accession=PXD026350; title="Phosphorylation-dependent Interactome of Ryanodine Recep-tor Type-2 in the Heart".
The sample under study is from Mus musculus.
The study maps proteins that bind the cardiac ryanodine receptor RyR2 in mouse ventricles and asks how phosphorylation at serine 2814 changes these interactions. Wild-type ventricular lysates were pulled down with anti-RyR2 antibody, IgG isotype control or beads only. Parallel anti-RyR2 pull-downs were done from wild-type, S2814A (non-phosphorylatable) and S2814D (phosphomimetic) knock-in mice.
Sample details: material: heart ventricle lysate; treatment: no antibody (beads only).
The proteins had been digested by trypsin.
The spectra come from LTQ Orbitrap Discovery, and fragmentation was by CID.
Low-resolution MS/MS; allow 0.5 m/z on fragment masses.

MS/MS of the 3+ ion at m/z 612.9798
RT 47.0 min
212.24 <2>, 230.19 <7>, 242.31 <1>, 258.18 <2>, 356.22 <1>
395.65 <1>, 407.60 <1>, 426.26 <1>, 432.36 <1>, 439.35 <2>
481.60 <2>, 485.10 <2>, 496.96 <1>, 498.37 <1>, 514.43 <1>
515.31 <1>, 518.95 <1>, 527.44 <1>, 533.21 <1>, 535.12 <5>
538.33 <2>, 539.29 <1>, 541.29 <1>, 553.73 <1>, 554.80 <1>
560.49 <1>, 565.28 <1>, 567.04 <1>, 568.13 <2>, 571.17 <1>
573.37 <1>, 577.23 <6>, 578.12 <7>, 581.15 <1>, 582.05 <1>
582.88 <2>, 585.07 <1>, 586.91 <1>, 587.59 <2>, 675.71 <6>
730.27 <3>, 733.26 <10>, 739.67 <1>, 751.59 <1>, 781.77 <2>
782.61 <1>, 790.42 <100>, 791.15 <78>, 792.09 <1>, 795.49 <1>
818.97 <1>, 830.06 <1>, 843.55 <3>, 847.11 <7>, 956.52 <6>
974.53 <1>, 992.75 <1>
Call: (+57.02)-SIDDLEDELYAQKLK
Probability: 80%
Other possibilities: none of these (20%)
Neutral mass: 1835.918 Da
Ions assigned: 230.19 [a2], 258.18 [b2], 675.71 [y11^2], 730.27 [b6], 733.26 [y12^2], 790.42 [y13^2], 847.11 [y14^2], 956.52 [b8-18]